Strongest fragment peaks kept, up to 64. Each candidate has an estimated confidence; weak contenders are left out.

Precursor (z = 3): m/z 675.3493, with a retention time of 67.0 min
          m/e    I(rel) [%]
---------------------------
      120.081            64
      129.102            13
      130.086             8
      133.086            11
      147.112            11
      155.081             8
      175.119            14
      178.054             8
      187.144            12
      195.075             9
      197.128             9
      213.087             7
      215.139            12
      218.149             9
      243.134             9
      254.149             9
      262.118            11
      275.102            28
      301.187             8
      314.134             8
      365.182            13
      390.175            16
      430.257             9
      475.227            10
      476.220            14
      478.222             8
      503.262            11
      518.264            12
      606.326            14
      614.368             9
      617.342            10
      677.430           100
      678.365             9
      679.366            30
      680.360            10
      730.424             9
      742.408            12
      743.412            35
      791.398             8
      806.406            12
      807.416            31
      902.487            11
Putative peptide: FNQIGTLTETLEAIQM(ox)AK
Match probability: 90%
Competing matches: none close
PTMs: oxidation on M16; Elemental formula: C88H146N22O30S; Measured neutral mass: 2023.026 Da
Matched peaks:
- imm F, 120.081
- b3, 390.175
- y5, 606.326
- y4-NH3, 476.220
- y3, 365.182
- y1-H2O, 129.102
- y7, 806.406
- y7-CH4SO, 742.408
- y1, 147.112
- b2, 262.118
- b4, 503.262
- y2, 218.149
- y3-CH4SO, 301.187
- y1-NH3, 130.086

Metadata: The enzyme used for digestion was trypsin. The peptide ions were fragmented by HCD; the mass spectrometer was Q Exactive Plus.